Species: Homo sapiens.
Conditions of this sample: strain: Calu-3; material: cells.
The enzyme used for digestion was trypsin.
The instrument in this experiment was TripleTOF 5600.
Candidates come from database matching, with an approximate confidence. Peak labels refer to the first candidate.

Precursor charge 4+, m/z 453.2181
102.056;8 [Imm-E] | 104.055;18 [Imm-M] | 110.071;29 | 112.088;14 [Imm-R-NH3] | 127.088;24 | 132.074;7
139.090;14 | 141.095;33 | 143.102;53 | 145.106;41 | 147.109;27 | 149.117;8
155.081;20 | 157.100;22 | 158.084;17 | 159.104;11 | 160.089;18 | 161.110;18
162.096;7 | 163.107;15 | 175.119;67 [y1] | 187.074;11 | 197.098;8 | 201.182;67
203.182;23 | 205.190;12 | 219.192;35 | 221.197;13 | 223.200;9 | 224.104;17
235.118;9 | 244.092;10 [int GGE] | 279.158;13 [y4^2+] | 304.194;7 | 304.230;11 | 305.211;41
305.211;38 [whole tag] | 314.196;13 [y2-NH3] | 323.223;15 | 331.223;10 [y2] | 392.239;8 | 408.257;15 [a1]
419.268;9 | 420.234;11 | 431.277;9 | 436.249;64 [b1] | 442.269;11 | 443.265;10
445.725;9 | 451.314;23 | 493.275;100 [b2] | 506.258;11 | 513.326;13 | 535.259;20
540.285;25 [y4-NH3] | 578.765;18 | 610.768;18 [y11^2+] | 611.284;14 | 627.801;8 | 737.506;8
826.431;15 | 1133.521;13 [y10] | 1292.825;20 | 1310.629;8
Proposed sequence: [iTRAQ8plex]-MGPSGGEGM[Oxidation]EPERR
ID confidence: 0.99
Theoretical neutral mass: 1808.8452 Da; Protein's organism: Homo sapiens; Residues the ladder does not order: G5-E10, P11-E12